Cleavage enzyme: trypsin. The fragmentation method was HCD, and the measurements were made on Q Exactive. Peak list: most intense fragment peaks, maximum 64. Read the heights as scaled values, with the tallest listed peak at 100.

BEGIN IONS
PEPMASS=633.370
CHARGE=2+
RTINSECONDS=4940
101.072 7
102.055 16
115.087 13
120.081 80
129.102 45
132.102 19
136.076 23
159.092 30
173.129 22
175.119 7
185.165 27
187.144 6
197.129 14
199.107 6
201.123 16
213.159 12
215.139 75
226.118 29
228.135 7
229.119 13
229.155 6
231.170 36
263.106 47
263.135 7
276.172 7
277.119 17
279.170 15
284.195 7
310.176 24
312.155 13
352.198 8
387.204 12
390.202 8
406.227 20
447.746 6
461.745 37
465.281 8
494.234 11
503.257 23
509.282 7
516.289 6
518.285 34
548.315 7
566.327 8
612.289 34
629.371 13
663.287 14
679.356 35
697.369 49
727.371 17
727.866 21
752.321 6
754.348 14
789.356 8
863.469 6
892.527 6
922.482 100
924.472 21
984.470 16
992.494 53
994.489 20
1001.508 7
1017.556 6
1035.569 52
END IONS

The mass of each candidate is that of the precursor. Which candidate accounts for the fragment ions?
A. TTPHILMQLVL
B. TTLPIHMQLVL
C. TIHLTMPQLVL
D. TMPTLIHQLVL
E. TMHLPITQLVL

The answer is TIHLTMPQLVL, option C. Ion matches (b and y): 6 for A, 6 for B, 11 for C, 6 for D and 6 for E.

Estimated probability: 0.99
Fragment matches: imm. Q = 101.072 | y1 = 132.102 | a2 = 187.144 | b2-H2O = 197.129 | y2-H2O = 213.159 | b2 = 215.139 | y2 = 231.170 | b3 = 352.198 | b8++ = 461.745 | b4 = 465.281 | b9-H2O++ = 509.282 | b9++ = 518.285 | b5-H2O = 548.315 | b5 = 566.327 | b6-H2O = 679.356 | b6 = 697.369 | b8 = 922.482 | b9-H2O = 1017.556 | b9 = 1035.569